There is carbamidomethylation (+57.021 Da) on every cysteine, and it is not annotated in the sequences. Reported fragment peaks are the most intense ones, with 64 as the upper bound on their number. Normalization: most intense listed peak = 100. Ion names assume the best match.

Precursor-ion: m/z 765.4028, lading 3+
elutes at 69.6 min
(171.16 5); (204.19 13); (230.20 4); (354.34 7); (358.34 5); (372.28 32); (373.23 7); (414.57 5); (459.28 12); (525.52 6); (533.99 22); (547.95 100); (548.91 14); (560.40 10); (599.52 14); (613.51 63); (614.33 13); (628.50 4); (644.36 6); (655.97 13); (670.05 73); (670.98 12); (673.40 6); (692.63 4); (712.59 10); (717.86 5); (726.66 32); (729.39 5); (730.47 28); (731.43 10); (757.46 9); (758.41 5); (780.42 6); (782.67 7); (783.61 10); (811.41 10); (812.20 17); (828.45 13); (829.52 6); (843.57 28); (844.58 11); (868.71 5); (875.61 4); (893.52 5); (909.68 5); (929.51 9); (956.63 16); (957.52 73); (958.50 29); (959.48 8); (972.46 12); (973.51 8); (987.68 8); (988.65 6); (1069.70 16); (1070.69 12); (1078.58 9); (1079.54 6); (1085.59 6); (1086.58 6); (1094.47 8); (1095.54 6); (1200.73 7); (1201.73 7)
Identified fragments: 204.19 y2 +GK | 372.28 y4 +PA | 459.28 y5 +S | 560.40 y6 +T | 673.40 y7 +I | 730.47 y8 +G | 843.57 y9 +L | 956.63 y10 +I | 1200.73 y12 +ML | 644.36 b5 | 757.46 b6 +L | 828.45 b7 +A | 957.52 b8 +E | 1094.47 b9 +H | 547.95 b9++ | 613.51 b10++ +M | 670.05 b11++ +L | 726.66 b12++ +I | 354.34 y4-H2O | 909.68 b16-H2O++ | 729.39 a6 | 929.51 a8 | 811.41 b14++ or b7-NH3 | 1069.70 y11 or y20++ | 731.43 y8 isotope | 758.41 b6 isotope | 829.52 b7 isotope | 844.58 y9 isotope | 958.50 b8 isotope | 1095.54 b9 isotope
Candidate: RDEGWLAEHMLILGITSPAGK
Conf.: 99%
Mods: none
Elemental formula: C102H164N28O30S
Precursor error: -1.0 ppm
Backbone bonds with an ion: 14 of 20
Organism: Homo sapiens
Neutral mass: 2293.187 Da

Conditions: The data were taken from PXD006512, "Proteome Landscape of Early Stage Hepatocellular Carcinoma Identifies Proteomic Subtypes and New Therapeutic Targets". The origin of the sample is Homo sapiens. The peptides result from digestion with trypsin. Setup: Orbitrap Fusion, HCD. Fragment m/z values are accurate only to about 0.5.